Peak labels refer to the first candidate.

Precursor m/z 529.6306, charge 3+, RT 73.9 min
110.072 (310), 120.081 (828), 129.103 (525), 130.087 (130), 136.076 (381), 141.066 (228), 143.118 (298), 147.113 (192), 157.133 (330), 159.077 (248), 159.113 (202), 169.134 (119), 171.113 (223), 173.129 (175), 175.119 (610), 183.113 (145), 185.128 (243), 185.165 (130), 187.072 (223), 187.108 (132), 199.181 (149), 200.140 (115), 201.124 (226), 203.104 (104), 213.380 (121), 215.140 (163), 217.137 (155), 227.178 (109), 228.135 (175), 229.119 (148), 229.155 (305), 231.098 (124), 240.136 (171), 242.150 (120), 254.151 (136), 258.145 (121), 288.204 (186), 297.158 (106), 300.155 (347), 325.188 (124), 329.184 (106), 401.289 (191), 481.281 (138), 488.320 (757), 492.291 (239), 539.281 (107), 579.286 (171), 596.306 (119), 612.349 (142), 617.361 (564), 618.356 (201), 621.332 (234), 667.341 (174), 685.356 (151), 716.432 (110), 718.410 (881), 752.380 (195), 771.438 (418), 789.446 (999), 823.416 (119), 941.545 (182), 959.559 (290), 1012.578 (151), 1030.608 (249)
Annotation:
* 175.119 = y1
* 288.204 = y2
* 401.289 = y3
* 488.320 = y4
* 617.361 = y5
* 718.410 = y6
* 789.446 = y7
* 959.559 = y9
* 1030.608 = y10
* 187.072 = b2
* 300.155 = b3
* 685.356 = b8
* 771.438 = y7-18
* 941.545 = y9-18
* 1012.578 = y10-18
* 539.281 = b6-18
* 667.341 = b8-18
* 159.077 = a2
* 143.118 = internal-VA-28
* 157.133 = internal-LA-28
* 159.113 = internal-SV-28
* 171.113 = internal-VA
* 173.129 = internal-SL-28
* 183.113 = internal-SL-18
* 185.128 = internal-LA
* 187.108 = internal-SV
* 199.181 = internal-LI-28
* 201.124 = internal-SL
* 203.104 = internal-TE-28
* 227.178 = internal-LI
* 228.135 = internal-VAG
* 229.119 = internal-DL
* 231.098 = internal-TE
* 240.136 = internal-ASV-18
* 242.150 = internal-AGI
* 258.145 = internal-ASV
* 329.184 = internal-ASVA
Top hit: ADLASVAGIATESLIR (0.99)
Modified residues: none; Calculated monoisotopic mass: 1585.8675 Da; Precursor error: +1.5 ppm; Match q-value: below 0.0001; Measured neutral mass: 1585.870 Da; Order taken from the database: A1-D2, A4-V6

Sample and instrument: The sample was sourced from Maribacter sp. MAR_2009_72. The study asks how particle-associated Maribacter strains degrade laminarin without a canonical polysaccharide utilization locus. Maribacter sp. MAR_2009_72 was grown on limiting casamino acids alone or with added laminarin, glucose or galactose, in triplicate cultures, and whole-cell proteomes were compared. Sample conditions: strain: MAR_2009_72 (DSM 29384); material: cells; medium: HaHa_100V with 0.3 g/L casamino acids; treatment: galactose; dose: 2 g/L; time: harvest at OD600 0.25. Proteolytic enzyme: trypsin. Tandem mass spectra were obtained on Q Exactive HF by means of HCD fragmentation.